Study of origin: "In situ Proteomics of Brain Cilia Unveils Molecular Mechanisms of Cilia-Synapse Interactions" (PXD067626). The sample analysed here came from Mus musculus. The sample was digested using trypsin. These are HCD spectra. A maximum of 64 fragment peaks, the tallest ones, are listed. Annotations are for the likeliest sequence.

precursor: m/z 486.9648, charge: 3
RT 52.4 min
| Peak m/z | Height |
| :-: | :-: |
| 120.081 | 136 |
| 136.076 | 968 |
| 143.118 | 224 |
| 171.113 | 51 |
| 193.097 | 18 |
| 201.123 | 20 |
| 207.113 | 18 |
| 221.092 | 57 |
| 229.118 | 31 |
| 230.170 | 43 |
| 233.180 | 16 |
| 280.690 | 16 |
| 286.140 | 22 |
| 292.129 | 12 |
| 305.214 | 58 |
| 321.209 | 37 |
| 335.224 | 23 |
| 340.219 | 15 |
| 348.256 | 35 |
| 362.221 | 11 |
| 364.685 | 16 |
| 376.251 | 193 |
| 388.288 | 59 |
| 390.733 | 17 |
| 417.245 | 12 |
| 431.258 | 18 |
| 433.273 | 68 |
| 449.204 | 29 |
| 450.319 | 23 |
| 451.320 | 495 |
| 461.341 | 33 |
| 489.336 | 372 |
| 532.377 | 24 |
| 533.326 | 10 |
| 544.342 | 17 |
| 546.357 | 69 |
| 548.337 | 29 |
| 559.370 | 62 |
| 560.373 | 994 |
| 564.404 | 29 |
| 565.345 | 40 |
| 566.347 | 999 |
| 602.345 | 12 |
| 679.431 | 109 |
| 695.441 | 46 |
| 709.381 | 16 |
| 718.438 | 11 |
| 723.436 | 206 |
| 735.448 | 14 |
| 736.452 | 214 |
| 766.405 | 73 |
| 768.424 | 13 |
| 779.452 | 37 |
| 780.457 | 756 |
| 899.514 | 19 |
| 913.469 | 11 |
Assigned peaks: 451.320 [y(1) +K(tmtpro)], 566.347 [y(2) +D], 679.431 [y(3) +L], 340.219 [y(3)++], 736.452 [y(4) +G], 899.514 [y(5) +Y], 376.251 [b(1) +(tmtpro)-A], 489.336 [b(2) +I], 560.373 [b(3) +A], 723.436 [b(4) +Y], 780.457 [b(5) +G], 548.337 [y(2)-H2O], 718.438 [y(4)-H2O], 348.256 [a(1)], 461.341 [a(2)], 532.377 [a(3)], 695.441 [a(4)], 143.118 [internal-GL-CO], 171.113 [internal-GL], 193.097 [internal-YG-CO], 201.123 [internal-LD-CO], 221.092 [internal-YG], 229.118 [internal-LD], 286.140 [internal-GLD], 292.129 [internal-AYG], 449.204 [internal-YGLD], 136.076 [immonium Y], 305.214 [tag ion]
Assignment: (tmtpro)-AIAYGLDK(tmtpro)
Certainty: 95%
Runners-up: none found
Calculated mass: 1457.8739 Da | Matched intensity: 87% | Bond coverage: 7 of 7 | Precursor neutral mass: 1457.873 Da